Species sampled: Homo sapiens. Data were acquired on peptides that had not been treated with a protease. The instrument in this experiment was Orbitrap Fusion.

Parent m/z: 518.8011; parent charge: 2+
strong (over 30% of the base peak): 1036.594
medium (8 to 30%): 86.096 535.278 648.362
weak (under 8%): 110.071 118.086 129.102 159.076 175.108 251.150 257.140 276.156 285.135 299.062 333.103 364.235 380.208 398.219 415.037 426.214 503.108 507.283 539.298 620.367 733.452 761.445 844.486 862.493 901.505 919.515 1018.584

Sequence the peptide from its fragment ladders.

Neutral precursor mass: 1035.588 Da, from m/z 518.8011 at charge 2+.

The y ladder begins at 19.018 (water plus a proton) and is read from the C-terminus:
y1 118.086: +99.068 = V
y2 175.108: +57.022 = G
y3 276.156: +101.048 = T
Interval from the last y ion to the full peptide (MH+): 760.44 = a gap, left open

Stepping through the b ions from the N-terminus, beginning from a proton (1.007):
b2 285.135: +284.128 = perhaps F + H (order unknown)
b3 398.219: +113.084 = L/I
b4 535.278: +137.059 = H
b5 648.362: +113.084 = L/I
b6 761.445: +113.083 = L/I
b7 862.493: +101.048 = T
b8 919.515: +57.022 = G
Spacing between the final b ion and MH+ minus water: 99.07 = V

Together the steps give [gap 284.128]LHLLTGV, with each open stretch written as its mass. I and L are not distinguished.

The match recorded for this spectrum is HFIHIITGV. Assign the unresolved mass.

284.128 Da is HF, whose residues add up to 284.127.
The peptide's calculated mass is 1035.587 Da.

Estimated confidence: 99%
Fragment ions: 86.096 imm(L/I), 110.071 imm(H), 118.086 y1, 175.108 y2, 257.140 a2, 276.156 y3, 285.135 b2, 364.235 int(IHI), 380.208 b3-H2O, 398.219 b3, 507.283 a4, 535.278 b4, 620.367 a5, 648.362 b5, 733.452 a6, 761.445 b6, 844.486 b7-H2O, 862.493 b7, 901.505 b8-H2O, 919.515 b8, 1036.594 precursor